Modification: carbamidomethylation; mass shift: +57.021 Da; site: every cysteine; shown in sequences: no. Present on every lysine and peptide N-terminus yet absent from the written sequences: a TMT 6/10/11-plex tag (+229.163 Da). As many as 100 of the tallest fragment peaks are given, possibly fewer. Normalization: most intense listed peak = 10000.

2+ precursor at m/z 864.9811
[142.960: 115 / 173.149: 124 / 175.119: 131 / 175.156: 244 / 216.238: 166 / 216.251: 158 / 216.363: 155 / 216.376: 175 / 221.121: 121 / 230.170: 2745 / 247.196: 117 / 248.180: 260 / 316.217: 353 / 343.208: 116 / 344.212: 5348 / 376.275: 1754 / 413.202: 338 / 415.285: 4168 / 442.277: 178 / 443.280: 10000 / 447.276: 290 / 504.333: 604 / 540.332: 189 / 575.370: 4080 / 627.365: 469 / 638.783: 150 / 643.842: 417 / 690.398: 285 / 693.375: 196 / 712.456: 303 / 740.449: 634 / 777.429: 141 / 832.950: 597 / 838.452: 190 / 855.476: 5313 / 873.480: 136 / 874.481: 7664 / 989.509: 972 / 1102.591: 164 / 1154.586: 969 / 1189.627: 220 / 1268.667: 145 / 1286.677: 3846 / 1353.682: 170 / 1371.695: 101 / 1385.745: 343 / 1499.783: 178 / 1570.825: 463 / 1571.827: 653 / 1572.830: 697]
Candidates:
- NVPSIDPSDAQK | 0.99
Theoretical neutral mass: 1727.9460 Da
Precursor error: +1.0 ppm
Cleavages seen: 11 of 11
Protein's organism: Oceanidesulfovibrio marinus
Neutral mass: 1727.948 Da
Specificity: one end was not made by the enzyme
Residues the ladder does not order: none
What each peak is: 230.170 [tag ion] | 316.217 [a1] | 344.212 [b1] | 376.275 [y1] | 413.202 [int(PSID)] | 415.285 [a2] | 443.280 [b2] | 504.333 [y2] | 540.332 [b3] | 575.370 [y3] | 627.365 [b4] | 643.842 [y10 2+] | 690.398 [y4] | 693.375 [y11 2+] | 712.456 [a5] | 740.449 [b5] | 777.429 [y5] | 838.452 [b6-NH3] | 855.476 [b6] | 874.481 [y6] | 989.509 [y7] | 1102.591 [y8] | 1154.586 [b9] | 1189.627 [y9] | 1268.667 [y10-H2O] | 1286.677 [y10] | 1353.682 [b11] | 1385.745 [y11]

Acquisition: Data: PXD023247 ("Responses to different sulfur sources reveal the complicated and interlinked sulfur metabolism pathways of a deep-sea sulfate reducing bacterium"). The sample was prepared from Oceanidesulfovibrio marinus. Sample details: run type: fraction series; strain: CS1; material: cells. The protein sample was treated with trypsin for digestion. Measured on Q Exactive Plus (HCD).